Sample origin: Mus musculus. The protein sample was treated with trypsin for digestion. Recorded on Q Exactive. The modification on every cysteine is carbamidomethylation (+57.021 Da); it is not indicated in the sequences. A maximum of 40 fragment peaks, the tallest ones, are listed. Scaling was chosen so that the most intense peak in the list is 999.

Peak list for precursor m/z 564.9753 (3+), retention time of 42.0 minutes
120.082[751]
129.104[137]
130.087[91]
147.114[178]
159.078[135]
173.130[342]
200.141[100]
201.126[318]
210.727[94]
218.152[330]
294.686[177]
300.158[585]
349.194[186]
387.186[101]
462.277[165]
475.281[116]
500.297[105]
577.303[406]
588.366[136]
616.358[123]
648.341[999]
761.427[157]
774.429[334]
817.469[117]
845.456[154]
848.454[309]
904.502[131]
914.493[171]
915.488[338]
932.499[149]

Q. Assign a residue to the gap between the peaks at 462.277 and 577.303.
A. The spacing of 115.026 matches aspartate (D), whose residue mass is 115.027.

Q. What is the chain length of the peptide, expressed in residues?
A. Length: 16 residues.

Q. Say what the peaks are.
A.
- 147.114: y1
- 218.152: y2
- 349.194: y3
- 462.277: y4
- 577.303: y5
- 648.341: y6
- 761.427: y7
- 848.454: y8
- 616.358: b5
- 774.429: b7
- 845.456: b8
- 932.499: b9
- 129.104: y1-H2O
- 130.087: y1-NH3
- 200.141: y2-H2O
- 201.126: y2-NH3
- 914.493: b9-H2O
- 588.366: a5
- 817.469: a8
- 904.502: a9
- 159.078: TG internal
- 300.158: LAD internal
- 120.082: Imm-F

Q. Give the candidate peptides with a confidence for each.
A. FQRAITGASLADIMAK 0.99

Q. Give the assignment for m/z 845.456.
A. Ion b8 is the peak at m/z 845.456: the first 8 residues (FQRAITGA), charge 1+.

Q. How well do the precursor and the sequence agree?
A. The calculated m/z equals 564.9749; accordingly, the error equals +0.7 ppm.

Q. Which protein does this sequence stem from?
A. Large ribosomal subunit protein eL24 (Rpl24, Q8BP67), residues 78 to 93.

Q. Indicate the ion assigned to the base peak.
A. The ion at m/z 648.341 is y6, corresponding to the last 6 residues (ADIMAK), charge 1+.